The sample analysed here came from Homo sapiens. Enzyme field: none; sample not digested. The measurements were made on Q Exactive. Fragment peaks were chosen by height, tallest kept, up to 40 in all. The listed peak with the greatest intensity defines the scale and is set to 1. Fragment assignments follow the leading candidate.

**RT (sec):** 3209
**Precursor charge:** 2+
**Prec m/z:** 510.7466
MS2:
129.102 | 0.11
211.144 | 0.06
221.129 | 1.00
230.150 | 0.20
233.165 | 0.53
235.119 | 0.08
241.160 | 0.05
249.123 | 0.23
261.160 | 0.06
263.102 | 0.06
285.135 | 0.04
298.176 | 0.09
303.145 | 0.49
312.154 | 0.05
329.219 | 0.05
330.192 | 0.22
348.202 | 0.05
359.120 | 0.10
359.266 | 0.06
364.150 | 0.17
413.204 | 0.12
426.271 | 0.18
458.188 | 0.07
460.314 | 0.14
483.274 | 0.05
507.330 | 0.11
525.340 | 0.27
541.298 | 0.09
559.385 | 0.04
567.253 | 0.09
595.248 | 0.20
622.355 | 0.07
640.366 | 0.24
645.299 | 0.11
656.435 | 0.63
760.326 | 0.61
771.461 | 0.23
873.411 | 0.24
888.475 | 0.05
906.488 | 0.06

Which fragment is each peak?
y2 +HF at 303.145; y5 +ENV at 645.299; y6 +D at 760.326; y7 +L at 873.411; b2 +FL at 261.160; y2-H2O at 285.135; a2 at 233.165; DEN internal at 359.120; DENV internal at 458.188

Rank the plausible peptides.
FLDENVHF
Confidence in the match: almost certain, 99%
Likely co-fragmented peptide: TFDPVTKVL, charge 2, m/z 510.29; its peaks: b2 at 249.123; y3 at 359.266; b3 at 364.150; y4 at 460.314; y5 at 559.385; y6 at 656.435; y7 at 771.461